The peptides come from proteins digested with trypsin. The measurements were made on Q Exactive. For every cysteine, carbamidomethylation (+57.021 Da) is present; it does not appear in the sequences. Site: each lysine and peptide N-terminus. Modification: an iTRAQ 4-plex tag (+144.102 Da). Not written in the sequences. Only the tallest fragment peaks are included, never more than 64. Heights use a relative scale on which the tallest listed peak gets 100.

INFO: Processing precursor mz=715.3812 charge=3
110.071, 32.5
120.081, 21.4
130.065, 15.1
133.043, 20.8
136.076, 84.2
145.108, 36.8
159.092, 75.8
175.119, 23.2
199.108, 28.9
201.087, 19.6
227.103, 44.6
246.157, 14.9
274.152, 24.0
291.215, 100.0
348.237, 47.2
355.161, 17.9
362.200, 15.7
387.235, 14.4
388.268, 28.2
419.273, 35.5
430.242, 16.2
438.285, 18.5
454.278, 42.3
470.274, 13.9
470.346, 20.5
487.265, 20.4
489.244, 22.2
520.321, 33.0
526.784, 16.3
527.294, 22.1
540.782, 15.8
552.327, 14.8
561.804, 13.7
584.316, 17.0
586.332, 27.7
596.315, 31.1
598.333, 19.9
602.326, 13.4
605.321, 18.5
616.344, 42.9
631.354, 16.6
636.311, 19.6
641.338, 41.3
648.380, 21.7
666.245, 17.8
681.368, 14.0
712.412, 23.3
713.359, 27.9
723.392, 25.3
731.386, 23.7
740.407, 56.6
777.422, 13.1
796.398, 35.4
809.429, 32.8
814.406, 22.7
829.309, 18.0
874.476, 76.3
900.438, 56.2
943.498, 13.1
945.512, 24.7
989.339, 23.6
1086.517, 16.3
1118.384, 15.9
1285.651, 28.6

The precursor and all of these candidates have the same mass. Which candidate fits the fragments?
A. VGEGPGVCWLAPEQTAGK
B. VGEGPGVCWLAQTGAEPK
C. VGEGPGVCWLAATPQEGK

A fits best. The number of matched b and y ions is 15 for A, 11 for B and 11 for C.

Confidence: probable
Fragment assignments:
- y1+, 291.215
- y7+, 874.476
- immonium W, 159.092
- b7+, 740.407
- b8+, 900.438
- y2+, 348.237
- b6+, 641.338
- intact tag, 145.108
- y3+, 419.273
- y4+, 520.321
- y8+, 945.512
- a7+, 712.412
- y5+, 648.380
- immonium C(cam), 133.043
- b4+, 487.265
- int. PEQ, 355.161
- b5+, 584.316
- y5-NH3+, 631.354
- b9+, 1086.517
- b3+, 430.242
- y6+, 777.422